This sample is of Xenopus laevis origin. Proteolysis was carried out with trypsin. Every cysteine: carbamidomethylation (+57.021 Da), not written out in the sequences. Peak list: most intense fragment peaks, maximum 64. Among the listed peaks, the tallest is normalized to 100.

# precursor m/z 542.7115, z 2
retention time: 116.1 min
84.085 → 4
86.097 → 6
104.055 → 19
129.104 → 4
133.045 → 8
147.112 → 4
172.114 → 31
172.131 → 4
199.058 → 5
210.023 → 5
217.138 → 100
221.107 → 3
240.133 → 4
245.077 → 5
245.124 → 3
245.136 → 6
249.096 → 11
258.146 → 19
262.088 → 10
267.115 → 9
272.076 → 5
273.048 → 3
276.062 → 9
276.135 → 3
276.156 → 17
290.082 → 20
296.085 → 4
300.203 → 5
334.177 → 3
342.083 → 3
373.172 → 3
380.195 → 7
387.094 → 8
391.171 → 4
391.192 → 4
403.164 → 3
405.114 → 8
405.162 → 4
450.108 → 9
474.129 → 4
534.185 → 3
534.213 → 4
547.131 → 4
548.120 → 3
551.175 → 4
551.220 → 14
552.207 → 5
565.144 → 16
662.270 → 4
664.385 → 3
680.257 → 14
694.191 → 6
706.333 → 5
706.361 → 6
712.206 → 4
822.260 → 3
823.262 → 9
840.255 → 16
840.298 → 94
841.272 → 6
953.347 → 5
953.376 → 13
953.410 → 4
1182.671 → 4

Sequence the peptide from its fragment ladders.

With m/z 542.7115 and charge 2+, the precursor has a neutral mass of 1083.408 Da.

y ladder, read from the C-terminal end, beginning with water plus a proton (19.018):
y1 147.112: +128.094 = K
y2 276.156: +129.044 = E
y3 391.192: +115.036 = D
y4 551.220: +160.028 = C(+57.02)
y5 680.257: +129.037 = E
y6 840.298: +160.041 = C(+57.02)
y7 953.376: +113.078 = L/I
MH+ - last y ion: 131.04 = M

b series read N-terminus first; origin at a proton (1.007):
b2 245.136: +244.129 = a gap, perhaps F + P, or L/I + M
b3 405.162: +160.026 = C(+57.02)
b4 534.213: +129.051 = E

The peptide assignment is MICECDEK, for which the calculated mass is 1083.404 Da. The masses do not tell L from I, so that choice is not read from the ladders.

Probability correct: 99%
Matched peaks: 84.085 imm. K-NH3 | 86.097 imm. L/I | 104.055 imm. M | 129.104 y1-H2O | 133.045 imm. C(cam) | 147.112 y1 | 217.138 a2 | 245.077 DE internal | 245.136 b2 | 258.146 y2-H2O | 262.088 CE-CO internal | 267.115 y4-H2O^2 | 272.076 CE-H2O internal | 276.156 y2 | 290.082 CE internal | 373.172 y3-H2O | 387.094 ECD-H2O internal | 391.192 y3 | 403.164 ICE internal | 405.114 ECD internal | 405.162 b3 | 534.185 p-NH3^2 | 534.213 b4 | 551.220 y4 | 565.144 CECD internal | 662.270 y5-H2O | 680.257 y5 | 822.260 y6-H2O | 823.262 y6-NH3 | 840.298 y6 | 953.376 y7